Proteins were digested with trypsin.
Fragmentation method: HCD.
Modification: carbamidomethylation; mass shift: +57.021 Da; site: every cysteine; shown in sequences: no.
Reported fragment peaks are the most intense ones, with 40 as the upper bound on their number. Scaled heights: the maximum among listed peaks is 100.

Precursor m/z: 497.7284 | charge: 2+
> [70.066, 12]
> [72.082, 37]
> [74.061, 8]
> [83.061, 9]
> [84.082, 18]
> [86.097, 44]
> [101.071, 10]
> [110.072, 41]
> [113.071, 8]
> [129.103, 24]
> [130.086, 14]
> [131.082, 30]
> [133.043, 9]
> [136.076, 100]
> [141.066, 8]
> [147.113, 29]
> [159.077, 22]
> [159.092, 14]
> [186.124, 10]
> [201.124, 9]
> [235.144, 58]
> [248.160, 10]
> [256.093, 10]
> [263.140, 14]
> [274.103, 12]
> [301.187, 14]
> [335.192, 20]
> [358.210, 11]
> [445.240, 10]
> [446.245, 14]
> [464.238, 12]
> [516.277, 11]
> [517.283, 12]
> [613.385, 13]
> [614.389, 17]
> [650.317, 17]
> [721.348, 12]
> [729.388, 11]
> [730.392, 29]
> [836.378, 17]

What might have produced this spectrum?
ASDAWESTK [fairly confident]

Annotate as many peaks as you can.
147.113 y1, 248.160 y2, 335.192 y3, 464.238 y4, 650.317 y5, 721.348 y6, 836.378 y7, 159.077 b2, 274.103 b3, 129.103 y1-H2O, 130.086 y1-NH3, 141.066 b2-H2O, 256.093 b3-H2O, 131.082 a2, 74.061 imm(T), 84.082 imm(K-NH3), 159.092 imm(W)
Probably mixed in: YVNVASGPGK/2 at m/z 496.26, with 263.140 b2, 301.187 y3, 358.210 y4, 445.240 y5, 516.277 y6, 729.388 y8